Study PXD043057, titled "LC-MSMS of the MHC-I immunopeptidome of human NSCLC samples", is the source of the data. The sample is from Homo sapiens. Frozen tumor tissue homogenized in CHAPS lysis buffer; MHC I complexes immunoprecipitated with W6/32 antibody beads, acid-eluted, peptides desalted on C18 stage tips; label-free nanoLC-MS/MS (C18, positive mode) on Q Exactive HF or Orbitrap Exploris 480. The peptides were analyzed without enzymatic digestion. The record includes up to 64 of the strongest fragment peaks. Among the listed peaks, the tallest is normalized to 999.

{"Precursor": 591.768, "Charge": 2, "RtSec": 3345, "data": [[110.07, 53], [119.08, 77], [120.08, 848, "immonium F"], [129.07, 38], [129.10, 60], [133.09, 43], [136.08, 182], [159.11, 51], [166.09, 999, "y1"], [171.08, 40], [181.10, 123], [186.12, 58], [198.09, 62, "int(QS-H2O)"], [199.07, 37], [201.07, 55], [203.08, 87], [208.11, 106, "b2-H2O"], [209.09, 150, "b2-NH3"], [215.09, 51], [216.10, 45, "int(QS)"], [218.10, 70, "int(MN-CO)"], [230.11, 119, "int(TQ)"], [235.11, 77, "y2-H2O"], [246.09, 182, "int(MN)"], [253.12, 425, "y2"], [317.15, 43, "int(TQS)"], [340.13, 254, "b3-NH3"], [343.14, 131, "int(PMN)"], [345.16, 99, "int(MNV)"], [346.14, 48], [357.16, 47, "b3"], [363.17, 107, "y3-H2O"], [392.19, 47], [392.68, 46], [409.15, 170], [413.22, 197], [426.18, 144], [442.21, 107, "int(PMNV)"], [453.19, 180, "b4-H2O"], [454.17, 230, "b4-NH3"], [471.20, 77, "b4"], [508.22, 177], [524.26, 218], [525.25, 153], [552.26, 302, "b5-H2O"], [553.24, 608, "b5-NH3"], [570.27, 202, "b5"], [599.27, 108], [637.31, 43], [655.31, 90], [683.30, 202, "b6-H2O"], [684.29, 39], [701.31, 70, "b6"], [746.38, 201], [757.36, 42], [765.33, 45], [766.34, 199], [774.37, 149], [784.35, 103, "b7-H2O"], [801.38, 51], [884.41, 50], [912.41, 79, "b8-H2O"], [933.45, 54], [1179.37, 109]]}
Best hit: QPMNVMTQSF
Match confidence: almost certain, 99%
Modifications: none
Formula: C50H79N13O16S2
Bond coverage: 6 of 9
Source protein: Clathrin interactor 1 (CLINT1, Q14677)
Protein positions: 514-523
Organism: Homo sapiens
Observed mass: 1181.521 Da